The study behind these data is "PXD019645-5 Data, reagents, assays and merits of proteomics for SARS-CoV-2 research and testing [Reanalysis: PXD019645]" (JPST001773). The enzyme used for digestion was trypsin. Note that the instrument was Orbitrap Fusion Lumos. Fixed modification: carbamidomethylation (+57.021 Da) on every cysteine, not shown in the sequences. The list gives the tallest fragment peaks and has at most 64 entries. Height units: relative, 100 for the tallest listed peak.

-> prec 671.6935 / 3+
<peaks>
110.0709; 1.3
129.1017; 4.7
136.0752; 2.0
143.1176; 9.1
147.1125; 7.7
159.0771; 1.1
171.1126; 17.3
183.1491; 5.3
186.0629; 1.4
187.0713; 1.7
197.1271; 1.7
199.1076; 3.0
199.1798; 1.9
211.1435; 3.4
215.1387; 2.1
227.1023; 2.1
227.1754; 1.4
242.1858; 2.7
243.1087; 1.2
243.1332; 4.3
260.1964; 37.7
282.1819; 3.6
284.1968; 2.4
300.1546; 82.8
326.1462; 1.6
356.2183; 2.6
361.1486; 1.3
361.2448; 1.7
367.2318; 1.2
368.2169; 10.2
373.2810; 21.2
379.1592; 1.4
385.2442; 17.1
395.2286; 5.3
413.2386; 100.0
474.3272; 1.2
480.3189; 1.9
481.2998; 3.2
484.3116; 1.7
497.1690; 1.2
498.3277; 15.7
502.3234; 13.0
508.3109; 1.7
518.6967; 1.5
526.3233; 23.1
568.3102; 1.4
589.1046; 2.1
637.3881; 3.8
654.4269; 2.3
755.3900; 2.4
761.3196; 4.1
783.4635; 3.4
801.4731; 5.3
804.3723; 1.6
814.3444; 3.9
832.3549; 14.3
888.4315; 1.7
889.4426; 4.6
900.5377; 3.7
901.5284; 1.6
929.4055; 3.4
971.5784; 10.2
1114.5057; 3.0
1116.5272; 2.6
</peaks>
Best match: TSHYTNGAPLAVEPTLTIK
Match confidence: 0.99
Modifications: none
Precursor mass error: +0.4 ppm
Matched intensity: 65%
Assigned peaks:
* 147.1125 = y1
* 260.1964 = y2
* 361.2448 = y3
* 474.3272 = y4
* 801.4731 = y7
* 900.5377 = y8
* 971.5784 = y9
* 326.1462 = b3
* 761.3196 = b7
* 832.3549 = b8
* 929.4055 = b9
* 129.1017 = y1-H2O
* 242.1858 = y2-H2O
* 654.4269 = y6-H2O
* 783.4635 = y7-H2O
* 814.3444 = b8-H2O
* 243.1087 = int(NGA)
* 282.1819 = int(APL)
* 284.1968 = int(LAV)
* 300.1546 = int(AVE)
* 361.1486 = int(YTN-H2O)
* 379.1592 = int(YTN)
* 413.2386 = int(LAVE)
* 526.3233 = int(PTLTI)
* 110.0709 = imm. H
* 136.0752 = imm. Y